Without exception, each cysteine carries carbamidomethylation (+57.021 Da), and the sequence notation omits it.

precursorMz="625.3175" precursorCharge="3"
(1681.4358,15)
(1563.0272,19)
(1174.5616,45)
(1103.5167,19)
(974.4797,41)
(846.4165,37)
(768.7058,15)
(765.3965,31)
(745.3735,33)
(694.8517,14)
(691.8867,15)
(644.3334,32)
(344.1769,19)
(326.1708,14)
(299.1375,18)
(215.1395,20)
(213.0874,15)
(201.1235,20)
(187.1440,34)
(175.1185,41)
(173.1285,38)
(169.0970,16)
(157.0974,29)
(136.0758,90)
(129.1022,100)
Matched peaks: [(175.1185, "y1 +R"), (644.3334, "y5"), (745.3735, "y6 +T"), (846.4165, "y7 +T"), (974.4797, "y8 +Q"), (1103.5167, "y9 +E"), (1174.5616, "y10 +A"), (694.8517, "y12^2 +TL"), (157.0974, "b2 +GV"), (129.1022, "a2"), (173.1285, "int(SL-28)"), (187.1440, "int(TL-28)"), (201.1235, "int(SL)"), (215.1395, "int(TL)")]
Best hit: GVSLETLAEQTTANFHR, 0.99
Modified residues: none
Precursor mass error: -1.2 ppm
Intensity explained: 65%
Bonds covered: 9 of 16
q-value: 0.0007

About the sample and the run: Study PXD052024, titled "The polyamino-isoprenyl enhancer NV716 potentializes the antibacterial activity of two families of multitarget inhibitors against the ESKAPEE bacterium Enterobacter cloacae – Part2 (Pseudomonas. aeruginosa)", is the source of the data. Sample species: Pseudomonas aeruginosa BWHPSA046. Sample conditions: strain: PAO1; material: total cell lysate; extract: streptavidin enrichment of desthiobiotin-clicked proteins. Enzyme used for proteolysis: trypsin. Which instrument? Q Exactive Plus. Multiply charged fragments may be listed at their singly charged m/z, since the data were charge-deconvoluted.